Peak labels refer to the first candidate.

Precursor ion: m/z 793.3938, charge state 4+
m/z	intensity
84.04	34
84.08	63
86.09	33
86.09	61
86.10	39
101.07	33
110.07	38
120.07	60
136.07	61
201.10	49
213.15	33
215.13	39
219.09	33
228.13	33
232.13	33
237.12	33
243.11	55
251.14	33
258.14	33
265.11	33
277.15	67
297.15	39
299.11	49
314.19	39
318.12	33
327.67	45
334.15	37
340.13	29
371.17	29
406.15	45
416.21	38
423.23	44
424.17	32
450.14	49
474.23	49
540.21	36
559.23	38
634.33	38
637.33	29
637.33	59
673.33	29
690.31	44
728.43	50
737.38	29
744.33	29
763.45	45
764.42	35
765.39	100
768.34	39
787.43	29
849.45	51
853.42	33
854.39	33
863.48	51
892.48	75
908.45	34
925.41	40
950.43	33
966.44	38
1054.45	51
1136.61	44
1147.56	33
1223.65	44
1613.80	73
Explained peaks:
763.45	y(7)
892.48	y(8) +E
1136.61	y(10) +MI
1223.65	y(11) +S
637.33	b(6)
765.39	b(7) +Q
908.45	y(16)-H2O++
84.08	imm(K-NH3)
86.10	imm(L/I)
Call: (+57.02)-KGVSAHQITTGEAC(+57.02)HLEASMIEGAFDLLK
Reliability: 10%
Could also be: KGVSAH(+57.02)QITTGEAC(+57.02)HLEASMIEGAFDLLK 10%; K(+57.02)GVSAHQITTGEAC(+57.02)HLEASMIEGAFDLLK 5%; anything else 75%
Same sequence; the site is what is uncertain.

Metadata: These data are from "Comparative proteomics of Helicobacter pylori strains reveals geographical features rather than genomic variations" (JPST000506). Peptides were produced with trypsin as the protease.